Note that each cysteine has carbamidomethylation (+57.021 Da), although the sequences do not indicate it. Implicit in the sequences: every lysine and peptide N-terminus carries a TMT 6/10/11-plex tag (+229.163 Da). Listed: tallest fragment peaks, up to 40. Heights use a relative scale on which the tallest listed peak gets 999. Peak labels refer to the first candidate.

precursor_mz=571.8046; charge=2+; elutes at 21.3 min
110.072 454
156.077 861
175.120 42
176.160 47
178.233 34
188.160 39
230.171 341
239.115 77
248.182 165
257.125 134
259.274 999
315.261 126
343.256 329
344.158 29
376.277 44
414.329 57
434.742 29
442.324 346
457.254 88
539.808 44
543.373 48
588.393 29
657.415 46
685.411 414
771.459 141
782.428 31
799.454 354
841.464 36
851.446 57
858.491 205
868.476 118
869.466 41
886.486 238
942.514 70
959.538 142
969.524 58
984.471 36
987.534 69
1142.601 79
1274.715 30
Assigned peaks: [(110.072, "H immonium"), (156.077, "y1"), (230.171, "tag ion"), (239.115, "y2-18"), (257.125, "y2"), (315.261, "a1"), (343.256, "b1"), (344.158, "y3"), (414.329, "a2"), (442.324, "b2"), (543.373, "a3"), (657.415, "a4"), (685.411, "b4"), (771.459, "a5"), (782.428, "b5-17"), (799.454, "b5"), (858.491, "a6"), (868.476, "b6-18"), (869.466, "b6-17"), (886.486, "b6"), (959.538, "a7"), (969.524, "b7-18"), (987.534, "b7"), (1142.601, "precursor")]
Match: LVENNSTH
Conf.: secure
Lower-ranked matches: none close
Monoisotopic mass: 1141.5930 Da
Bond coverage: 6 of 7
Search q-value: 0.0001
Organism: Bacillus subtilis
Measured neutral mass: 1141.595 Da

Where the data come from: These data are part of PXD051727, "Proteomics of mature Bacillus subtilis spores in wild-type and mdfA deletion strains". Sampled organism(s): Bacillus subtilis PY79. The sample: strain: PY79; material: mature spores; extract: high pH reversed-phase peptide fraction; fraction: 4. Digested with trypsin. Note that the instrument was Orbitrap Fusion.